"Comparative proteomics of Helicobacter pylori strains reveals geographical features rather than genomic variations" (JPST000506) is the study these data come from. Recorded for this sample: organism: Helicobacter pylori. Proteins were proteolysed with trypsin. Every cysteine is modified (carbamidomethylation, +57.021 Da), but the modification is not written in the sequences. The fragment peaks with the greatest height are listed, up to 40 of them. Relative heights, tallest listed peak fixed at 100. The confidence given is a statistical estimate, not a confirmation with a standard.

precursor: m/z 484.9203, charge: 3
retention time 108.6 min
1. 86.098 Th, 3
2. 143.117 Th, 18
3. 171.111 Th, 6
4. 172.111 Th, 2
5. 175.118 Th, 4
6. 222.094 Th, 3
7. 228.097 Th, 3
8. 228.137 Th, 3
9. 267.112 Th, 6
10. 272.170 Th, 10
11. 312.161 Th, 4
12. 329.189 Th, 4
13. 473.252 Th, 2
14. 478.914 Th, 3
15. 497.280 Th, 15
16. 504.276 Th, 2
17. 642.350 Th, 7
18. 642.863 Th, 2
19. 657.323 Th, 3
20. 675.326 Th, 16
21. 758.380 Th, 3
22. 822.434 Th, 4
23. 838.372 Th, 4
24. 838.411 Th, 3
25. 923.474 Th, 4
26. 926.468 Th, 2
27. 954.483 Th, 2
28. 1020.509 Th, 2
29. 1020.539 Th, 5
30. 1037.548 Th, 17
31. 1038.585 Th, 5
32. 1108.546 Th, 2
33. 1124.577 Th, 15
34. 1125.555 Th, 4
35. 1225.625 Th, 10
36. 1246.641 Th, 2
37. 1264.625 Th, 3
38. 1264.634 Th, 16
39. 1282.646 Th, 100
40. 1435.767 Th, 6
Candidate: GIGTSPTGREPAPGR (high)
Chemical formula: C60H101N21O21; Mass error: -6.2 ppm; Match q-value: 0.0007; Order taken from the database: G1-I2, T4-S5, P6-E10, P11-A12, P13-G14
Annotated peaks: 1282.646: y13, 143.117: a2, 1037.548: y10, 1264.634: y13-H2O, 497.280: y5, 1124.577: b12, 1225.625: y12, 171.111: b2, 175.118: y1, 329.189: y3, 923.474: y9-NH3, 822.434: y8-NH3, 312.161: y3-NH3, 86.098: imm. L/I, 478.914: precursor-H2O+++, 228.137: b3, 1020.509: y10-NH3